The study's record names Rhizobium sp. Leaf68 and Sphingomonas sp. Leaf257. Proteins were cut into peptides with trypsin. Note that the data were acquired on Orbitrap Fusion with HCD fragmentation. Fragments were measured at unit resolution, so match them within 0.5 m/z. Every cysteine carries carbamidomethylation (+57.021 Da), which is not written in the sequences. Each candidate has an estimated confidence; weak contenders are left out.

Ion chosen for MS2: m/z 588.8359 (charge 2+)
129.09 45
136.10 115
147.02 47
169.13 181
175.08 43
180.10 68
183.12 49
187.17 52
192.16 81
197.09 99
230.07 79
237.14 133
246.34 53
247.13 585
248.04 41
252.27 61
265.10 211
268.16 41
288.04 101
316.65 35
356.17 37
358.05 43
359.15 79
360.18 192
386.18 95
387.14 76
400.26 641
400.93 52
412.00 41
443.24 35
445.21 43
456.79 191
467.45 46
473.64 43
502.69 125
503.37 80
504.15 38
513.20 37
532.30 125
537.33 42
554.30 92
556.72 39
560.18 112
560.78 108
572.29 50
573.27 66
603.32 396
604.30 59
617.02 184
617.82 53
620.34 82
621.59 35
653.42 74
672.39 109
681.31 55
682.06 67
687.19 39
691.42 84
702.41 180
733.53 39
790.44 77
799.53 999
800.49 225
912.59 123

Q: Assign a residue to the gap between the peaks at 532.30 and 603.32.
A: A gap of 71.02 fits alanine (A), residue mass 71.04.

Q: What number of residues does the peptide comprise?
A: 11 residues long.

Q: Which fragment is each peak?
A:
y1 +K 147.02
y4 +AQV 445.21
y5 +S 532.30
y6 +A 603.32
y7 +V 702.41
y8 +P 799.53
y8^2 400.26
y9 +L 912.59
y9^2 456.79
b2 +YT 265.10
y1-H2O 129.09
y3-H2O 356.17
b2-H2O 247.13
b3-H2O 360.18
a2 237.14
y6 iso1 604.30
y8 iso1 800.49

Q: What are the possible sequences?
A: YTLPVASAQVK
Estimated confidence: 99%

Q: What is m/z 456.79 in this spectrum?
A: m/z 456.79 corresponds to y9^2, i.e. the last 9 residues (LPVASAQVK), charge 2+.